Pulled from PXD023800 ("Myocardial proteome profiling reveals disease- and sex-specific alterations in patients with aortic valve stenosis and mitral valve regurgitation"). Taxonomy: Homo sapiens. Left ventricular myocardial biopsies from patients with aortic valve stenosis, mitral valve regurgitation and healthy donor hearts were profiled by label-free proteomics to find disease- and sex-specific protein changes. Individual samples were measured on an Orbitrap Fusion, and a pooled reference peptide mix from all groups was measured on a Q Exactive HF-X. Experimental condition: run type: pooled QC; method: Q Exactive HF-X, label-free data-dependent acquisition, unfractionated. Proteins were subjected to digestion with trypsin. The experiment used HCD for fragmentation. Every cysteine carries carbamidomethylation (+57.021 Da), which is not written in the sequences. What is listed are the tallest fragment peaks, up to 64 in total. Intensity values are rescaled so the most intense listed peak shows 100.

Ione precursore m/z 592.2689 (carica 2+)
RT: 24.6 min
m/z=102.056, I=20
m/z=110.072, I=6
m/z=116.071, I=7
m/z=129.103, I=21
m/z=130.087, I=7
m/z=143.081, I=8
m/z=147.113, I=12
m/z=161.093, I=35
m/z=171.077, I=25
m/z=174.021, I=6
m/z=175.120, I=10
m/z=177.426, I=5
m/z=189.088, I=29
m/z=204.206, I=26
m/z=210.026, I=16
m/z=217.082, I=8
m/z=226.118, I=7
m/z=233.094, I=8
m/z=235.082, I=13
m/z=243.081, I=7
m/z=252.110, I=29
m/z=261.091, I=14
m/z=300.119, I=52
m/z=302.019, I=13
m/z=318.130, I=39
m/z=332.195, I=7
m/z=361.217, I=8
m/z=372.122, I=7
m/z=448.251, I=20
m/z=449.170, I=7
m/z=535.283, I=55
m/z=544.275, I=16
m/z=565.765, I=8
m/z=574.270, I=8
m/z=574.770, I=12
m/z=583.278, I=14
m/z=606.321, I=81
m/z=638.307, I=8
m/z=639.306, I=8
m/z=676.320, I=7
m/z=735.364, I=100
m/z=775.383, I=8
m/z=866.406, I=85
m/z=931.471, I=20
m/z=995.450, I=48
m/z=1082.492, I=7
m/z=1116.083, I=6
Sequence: TSEMEASSSVR 0.99
Formula: C45H78N14O21S; Mass error: +3.9 ppm; Matched intensity: 68%; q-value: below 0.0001; Protein match: Titin (TTN, Q8WZ42); Position in protein: 33429-33439; Species: Homo sapiens; Neutral mass: 1182.523 Da; Residues whose order the peaks leave open: S9-V10
What each peak is:
y7: 735.36
y8: 866.41
y6: 606.32
y5: 535.28
b3-H2O: 300.12
y9: 995.45
b3: 318.13
a2: 161.09
b2: 189.09
b2-H2O: 171.08
y4: 448.25
E immonium: 102.06
EM internal: 261.09
y1: 175.12
EM-CO internal: 233.09
y3: 361.22
SE internal: 217.08
EM-H2O internal: 243.08
y10: 1082.49
b4: 449.17